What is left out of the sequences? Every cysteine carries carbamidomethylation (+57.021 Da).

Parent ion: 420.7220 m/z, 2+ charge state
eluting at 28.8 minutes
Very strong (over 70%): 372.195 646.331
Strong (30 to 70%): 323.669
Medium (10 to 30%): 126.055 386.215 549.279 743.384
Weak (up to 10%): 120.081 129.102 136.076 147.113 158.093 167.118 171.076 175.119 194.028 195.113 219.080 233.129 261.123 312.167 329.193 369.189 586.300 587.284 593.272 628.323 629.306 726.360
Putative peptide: PPPYGPGR [0.99]
Molecular formula: C39H57N11O10
Theoretical neutral mass: 839.4290 Da
Precursor error: +0.5 ppm
Explained intensity: 89%
Bonds covered: 6 of 7
Observed mass: 839.429 Da
Order not fixed by the main ion series: P6-G7
Fragment annotation: 175.119 [y1], 329.193 [y3], 386.215 [y4], 549.279 [y5], 646.331 [y6], 323.669 [y6++], 743.384 [y7], 372.195 [y7++], 195.113 [b2], 158.093 [y1-NH3], 312.167 [y3-NH3], 369.189 [y4-NH3], 629.306 [y6-NH3], 726.360 [y7-NH3], 167.118 [a2], 233.129 [int PY-CO], 261.123 [int PY], 136.076 [immonium Y]

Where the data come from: Sample species: Homo sapiens. The sample: material: saliva; clinical group: healthy; fraction: 2. Ions fragmented via HCD.